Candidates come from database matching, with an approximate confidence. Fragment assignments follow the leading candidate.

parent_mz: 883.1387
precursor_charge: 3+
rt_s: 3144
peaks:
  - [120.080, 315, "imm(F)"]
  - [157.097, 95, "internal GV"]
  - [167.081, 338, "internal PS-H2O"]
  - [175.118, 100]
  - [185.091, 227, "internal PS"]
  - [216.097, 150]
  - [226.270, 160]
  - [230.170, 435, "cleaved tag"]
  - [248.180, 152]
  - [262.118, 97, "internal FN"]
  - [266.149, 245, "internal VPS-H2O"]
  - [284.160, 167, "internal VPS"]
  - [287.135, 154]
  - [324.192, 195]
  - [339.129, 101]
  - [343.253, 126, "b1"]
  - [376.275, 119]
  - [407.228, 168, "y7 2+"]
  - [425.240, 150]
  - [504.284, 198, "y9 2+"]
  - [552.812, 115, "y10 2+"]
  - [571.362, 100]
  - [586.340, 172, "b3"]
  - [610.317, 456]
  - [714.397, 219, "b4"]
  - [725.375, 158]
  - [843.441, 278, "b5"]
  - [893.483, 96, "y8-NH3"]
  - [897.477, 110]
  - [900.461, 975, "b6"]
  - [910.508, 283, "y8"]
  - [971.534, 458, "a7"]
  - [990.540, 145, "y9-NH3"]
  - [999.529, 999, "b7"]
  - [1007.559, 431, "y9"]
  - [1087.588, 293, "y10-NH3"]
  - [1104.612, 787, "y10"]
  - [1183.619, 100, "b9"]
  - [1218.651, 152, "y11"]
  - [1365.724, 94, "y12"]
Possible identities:
1) (tmt)-LNEQEGVPSVFNPPPSRPLQVN 99%
PTMs: a TMT 6/10/11-plex tag on the N-terminus
Molecular formula: C115[13C]4H188N31[15N]O36
Precursor mass error: -1.0 ppm
Share of listed intensity explained: 79%
Bond coverage: 13 of 21
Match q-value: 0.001
From protein: FAS-associated factor 2 (FAF2, Q96CS3)
Precursor neutral mass: 2646.394 Da
Order not fixed by the main ion series: N2-E3, P8-S9, S16-N22

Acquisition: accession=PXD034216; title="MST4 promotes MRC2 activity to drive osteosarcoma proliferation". Organism: Homo sapiens. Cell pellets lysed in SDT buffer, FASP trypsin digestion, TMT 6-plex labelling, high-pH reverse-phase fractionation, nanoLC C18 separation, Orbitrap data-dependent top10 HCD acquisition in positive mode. Recorded for this sample: strain: SaOS-2; material: osteosarcoma cells; tmt mix: MST4 overexpression and empty vector control, three replicates each. Enzyme: trypsin. The instrument was Orbitrap Fusion, and the fragmentation method was HCD.